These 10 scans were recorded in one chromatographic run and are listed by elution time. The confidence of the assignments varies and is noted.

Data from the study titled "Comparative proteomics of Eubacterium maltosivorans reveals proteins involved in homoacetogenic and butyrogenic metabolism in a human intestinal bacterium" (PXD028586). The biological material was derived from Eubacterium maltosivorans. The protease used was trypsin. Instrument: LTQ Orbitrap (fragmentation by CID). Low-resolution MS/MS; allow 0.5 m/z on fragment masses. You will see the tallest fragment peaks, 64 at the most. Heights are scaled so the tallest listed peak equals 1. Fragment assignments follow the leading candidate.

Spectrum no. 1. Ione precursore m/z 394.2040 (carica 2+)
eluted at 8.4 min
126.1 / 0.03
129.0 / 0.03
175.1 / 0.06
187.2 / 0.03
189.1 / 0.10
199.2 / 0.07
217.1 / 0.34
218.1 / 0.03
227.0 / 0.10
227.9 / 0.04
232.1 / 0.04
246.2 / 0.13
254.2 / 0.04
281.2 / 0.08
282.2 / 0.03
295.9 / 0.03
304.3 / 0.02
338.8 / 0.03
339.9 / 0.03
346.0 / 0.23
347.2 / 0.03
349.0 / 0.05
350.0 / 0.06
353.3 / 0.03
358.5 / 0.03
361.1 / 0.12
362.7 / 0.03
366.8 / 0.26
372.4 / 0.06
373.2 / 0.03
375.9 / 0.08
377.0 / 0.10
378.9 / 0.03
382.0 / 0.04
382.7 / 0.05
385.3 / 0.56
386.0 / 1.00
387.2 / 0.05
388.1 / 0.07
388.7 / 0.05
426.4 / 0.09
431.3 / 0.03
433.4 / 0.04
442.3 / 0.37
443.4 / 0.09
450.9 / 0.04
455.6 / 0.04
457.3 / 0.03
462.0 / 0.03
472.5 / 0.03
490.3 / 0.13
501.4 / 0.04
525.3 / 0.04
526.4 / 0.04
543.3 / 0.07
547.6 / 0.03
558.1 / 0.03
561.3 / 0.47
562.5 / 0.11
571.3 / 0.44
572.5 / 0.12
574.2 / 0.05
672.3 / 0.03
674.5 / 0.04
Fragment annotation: 175.1 (y1), 189.1 (a2), 217.1 (b2), 232.1 (y2), 346.0 (b3), 385.3 (precursor-H2O^2), 442.3 (y4), 443.4 (y4 iso1), 571.3 (y5)
Peptide call: SEEPIGR
Conf.: uncertain

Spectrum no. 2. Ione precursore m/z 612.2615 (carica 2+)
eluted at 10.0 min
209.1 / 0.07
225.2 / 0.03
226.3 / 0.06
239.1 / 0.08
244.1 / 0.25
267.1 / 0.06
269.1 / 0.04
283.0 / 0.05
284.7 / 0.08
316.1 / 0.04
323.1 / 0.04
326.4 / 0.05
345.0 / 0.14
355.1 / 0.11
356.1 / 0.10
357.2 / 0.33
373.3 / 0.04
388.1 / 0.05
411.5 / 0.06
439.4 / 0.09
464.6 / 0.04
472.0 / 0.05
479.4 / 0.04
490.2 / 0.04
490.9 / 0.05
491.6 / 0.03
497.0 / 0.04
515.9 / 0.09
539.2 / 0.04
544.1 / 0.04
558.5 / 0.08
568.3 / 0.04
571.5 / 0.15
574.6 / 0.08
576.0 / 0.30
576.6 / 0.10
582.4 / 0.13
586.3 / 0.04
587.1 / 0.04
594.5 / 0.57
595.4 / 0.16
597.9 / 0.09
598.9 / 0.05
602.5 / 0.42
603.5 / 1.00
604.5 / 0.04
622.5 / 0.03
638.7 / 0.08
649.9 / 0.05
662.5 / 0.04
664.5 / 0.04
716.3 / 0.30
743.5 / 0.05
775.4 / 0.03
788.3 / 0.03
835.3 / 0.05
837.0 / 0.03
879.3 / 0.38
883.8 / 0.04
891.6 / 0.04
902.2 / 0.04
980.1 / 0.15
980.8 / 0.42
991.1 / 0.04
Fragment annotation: 244.1 (b2), 345.0 (b3), 490.2 (b4-H2O), 602.5 (y6), 603.5 (precursor-H2O^2), 716.3 (y7), 879.3 (y8), 980.8 (y9)
Peptide call: NETYNPDDGAK
Conf.: uncertain

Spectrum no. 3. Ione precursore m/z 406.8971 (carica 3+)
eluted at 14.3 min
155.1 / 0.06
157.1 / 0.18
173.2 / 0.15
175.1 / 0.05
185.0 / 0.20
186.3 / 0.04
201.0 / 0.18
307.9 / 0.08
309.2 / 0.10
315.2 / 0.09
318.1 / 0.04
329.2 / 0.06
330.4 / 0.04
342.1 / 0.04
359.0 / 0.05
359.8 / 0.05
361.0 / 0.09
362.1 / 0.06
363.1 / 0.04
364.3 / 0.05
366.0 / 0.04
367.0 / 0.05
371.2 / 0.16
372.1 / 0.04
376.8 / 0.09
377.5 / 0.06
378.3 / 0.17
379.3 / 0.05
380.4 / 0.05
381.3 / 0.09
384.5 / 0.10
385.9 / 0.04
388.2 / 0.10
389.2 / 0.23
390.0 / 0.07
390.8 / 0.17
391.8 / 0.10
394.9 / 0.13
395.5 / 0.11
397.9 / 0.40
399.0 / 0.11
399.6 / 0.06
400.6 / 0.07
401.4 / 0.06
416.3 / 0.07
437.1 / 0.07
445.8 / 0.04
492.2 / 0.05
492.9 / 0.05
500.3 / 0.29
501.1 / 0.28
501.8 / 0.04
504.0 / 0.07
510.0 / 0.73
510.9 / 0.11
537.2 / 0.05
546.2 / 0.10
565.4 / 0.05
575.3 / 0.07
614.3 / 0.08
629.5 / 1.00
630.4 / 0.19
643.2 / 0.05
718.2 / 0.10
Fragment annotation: 201.0 (b2), 371.2 (y3-NH3), 381.3 (y6^2), 388.2 (y3), 416.3 (b7^2), 510.0 (y8^2), 718.2 (b6)
Peptide call: AEEKMEILKK
Conf.: probable
Elemental formula: C53H95N13O17S; Monoisotopic mass: 1217.6690 Da; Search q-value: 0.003; Protein's organism: Eubacterium maltosivorans; Residues the ladder does not order: A1-E2, E3-K4, M5-E6, L8-K10

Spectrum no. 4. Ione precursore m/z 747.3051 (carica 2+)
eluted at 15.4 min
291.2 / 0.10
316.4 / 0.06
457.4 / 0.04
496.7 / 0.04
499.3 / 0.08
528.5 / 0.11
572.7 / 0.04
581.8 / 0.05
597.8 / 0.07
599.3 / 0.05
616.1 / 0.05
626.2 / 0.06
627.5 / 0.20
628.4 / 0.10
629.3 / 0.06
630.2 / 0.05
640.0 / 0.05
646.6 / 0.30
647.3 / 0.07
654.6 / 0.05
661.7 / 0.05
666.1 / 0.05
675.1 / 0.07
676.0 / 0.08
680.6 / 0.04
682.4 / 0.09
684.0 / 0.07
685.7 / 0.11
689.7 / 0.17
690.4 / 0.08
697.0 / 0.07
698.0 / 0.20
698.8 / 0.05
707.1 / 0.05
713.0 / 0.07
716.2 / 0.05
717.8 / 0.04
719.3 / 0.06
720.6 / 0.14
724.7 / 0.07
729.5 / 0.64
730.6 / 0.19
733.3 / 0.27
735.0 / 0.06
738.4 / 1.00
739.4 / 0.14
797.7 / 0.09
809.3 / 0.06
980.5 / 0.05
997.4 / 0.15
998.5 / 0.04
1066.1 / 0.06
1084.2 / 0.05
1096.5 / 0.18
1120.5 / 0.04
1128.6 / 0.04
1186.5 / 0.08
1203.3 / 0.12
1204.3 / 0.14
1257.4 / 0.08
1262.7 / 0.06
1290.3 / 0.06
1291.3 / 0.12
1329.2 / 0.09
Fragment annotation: nothing assigned
Peptide call: not identified

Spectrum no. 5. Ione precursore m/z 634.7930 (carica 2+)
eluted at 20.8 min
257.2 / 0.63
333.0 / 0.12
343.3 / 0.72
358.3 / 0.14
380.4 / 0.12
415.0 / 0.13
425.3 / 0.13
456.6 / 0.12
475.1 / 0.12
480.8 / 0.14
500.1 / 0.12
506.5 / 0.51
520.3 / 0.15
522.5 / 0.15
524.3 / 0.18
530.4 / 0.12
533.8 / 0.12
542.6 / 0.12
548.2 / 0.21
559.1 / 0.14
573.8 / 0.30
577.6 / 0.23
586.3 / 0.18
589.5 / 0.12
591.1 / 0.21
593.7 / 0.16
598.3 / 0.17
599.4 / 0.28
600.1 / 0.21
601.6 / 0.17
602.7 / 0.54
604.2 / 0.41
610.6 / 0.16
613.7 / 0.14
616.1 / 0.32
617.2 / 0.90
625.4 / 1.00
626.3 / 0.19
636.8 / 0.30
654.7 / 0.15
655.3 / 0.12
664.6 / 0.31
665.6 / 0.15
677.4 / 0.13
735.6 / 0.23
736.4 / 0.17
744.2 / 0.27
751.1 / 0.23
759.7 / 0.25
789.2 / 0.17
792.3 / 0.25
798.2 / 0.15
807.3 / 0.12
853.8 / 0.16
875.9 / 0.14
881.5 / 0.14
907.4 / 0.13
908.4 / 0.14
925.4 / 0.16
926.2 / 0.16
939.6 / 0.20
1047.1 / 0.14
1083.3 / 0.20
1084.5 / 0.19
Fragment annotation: nothing assigned
Peptide call: unassigned

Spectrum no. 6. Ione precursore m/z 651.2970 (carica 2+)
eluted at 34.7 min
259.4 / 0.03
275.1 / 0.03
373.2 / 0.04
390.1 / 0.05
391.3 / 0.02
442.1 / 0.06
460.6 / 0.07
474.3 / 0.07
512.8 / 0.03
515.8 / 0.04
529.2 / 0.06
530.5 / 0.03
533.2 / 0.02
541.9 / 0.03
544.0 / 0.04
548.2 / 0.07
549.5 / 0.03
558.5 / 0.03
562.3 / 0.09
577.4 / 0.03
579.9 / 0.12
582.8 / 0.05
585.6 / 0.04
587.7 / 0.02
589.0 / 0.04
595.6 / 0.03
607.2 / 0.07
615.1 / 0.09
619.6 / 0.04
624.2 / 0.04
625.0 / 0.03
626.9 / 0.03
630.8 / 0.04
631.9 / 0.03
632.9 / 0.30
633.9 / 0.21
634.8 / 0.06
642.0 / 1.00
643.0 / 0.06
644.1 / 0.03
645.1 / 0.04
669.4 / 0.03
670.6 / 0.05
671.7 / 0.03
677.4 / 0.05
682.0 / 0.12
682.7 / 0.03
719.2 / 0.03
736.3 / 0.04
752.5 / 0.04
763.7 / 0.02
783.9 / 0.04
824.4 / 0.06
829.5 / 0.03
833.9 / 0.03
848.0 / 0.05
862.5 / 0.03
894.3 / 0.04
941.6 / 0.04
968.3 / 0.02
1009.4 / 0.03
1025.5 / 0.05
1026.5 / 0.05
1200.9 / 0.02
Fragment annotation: nothing assigned
Peptide call: unassigned

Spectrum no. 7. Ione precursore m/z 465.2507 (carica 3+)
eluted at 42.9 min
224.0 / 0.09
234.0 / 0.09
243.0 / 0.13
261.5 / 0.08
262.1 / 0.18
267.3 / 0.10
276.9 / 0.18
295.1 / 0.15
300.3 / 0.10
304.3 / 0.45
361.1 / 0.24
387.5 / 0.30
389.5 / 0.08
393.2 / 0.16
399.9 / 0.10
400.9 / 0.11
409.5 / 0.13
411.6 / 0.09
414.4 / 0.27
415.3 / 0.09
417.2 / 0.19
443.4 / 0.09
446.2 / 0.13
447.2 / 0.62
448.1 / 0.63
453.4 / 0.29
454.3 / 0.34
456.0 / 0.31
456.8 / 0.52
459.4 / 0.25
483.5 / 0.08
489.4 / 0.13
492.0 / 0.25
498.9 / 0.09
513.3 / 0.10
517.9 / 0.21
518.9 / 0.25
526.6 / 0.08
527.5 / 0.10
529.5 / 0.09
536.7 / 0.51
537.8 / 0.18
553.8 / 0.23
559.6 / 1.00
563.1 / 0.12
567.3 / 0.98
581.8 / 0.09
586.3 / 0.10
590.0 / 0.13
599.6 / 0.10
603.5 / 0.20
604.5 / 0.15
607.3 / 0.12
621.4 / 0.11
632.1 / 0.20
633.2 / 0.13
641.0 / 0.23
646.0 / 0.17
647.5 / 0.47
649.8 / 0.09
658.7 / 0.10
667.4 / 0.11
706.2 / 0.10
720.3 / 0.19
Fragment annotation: nothing assigned
Peptide call: unknown

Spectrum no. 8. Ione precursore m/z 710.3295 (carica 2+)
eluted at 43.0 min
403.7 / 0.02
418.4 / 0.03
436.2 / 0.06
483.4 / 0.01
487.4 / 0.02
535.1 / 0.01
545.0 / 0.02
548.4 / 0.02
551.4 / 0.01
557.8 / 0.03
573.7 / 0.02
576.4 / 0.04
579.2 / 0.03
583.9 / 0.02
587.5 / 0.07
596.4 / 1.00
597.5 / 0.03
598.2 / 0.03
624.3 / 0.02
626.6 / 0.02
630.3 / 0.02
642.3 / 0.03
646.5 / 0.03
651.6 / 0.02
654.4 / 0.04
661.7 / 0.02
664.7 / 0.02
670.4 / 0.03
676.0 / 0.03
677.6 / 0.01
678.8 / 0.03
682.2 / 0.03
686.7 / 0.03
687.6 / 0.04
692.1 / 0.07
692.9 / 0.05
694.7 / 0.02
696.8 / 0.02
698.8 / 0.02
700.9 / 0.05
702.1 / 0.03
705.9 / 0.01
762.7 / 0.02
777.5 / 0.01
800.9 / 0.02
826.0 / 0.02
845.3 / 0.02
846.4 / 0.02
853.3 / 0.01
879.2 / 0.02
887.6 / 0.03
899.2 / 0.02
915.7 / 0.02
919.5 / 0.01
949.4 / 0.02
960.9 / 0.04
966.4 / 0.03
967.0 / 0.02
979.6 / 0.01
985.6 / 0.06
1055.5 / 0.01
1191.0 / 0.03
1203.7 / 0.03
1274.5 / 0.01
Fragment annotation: nothing assigned
Peptide call: no confident match

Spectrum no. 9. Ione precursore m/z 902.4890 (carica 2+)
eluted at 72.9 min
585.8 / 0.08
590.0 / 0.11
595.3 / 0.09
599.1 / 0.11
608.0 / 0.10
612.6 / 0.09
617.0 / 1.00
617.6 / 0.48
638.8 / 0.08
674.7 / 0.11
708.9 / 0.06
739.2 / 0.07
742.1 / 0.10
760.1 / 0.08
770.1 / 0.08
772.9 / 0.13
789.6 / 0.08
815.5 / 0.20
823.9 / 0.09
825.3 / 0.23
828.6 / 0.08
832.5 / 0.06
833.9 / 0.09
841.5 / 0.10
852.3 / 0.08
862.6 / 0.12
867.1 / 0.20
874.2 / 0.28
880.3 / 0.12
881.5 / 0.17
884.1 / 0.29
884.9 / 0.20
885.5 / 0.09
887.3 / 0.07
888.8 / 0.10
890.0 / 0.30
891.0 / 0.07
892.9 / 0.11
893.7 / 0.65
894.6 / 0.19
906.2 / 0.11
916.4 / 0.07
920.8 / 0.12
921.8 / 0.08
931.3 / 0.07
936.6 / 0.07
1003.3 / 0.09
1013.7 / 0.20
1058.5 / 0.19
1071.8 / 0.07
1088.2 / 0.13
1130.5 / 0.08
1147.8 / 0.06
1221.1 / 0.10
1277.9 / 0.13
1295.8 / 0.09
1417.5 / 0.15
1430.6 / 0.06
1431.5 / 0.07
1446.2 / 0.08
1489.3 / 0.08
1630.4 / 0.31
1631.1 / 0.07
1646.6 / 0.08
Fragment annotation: nothing assigned
Peptide call: no reliable match

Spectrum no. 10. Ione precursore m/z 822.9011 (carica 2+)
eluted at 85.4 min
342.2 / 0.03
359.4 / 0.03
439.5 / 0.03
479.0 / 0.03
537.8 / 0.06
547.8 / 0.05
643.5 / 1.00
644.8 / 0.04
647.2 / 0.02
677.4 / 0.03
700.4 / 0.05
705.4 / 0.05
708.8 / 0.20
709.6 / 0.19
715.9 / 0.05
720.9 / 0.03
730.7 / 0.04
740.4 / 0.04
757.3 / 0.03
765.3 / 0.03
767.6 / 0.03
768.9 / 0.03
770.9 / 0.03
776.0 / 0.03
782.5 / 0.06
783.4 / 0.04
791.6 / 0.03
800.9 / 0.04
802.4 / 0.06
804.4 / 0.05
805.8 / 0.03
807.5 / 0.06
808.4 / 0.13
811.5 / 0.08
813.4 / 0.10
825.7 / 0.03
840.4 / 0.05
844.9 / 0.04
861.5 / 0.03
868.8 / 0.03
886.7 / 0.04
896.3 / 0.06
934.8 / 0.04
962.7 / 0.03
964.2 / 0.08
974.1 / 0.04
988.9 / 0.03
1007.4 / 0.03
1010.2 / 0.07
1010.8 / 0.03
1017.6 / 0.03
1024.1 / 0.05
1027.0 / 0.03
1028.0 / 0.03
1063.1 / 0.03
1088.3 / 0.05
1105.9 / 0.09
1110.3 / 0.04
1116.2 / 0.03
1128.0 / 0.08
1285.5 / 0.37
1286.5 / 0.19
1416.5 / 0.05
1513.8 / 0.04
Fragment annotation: 643.5 (y11^2), 708.8 (y12^2), 813.4 (precursor-H2O^2), 896.3 (b8), 1007.4 (b9-NH3), 1285.5 (y11), 1286.5 (y11 iso1), 1416.5 (y12)
Peptide call: NIMPPTEIQNAMER with an M+1 precursor
Conf.: favoured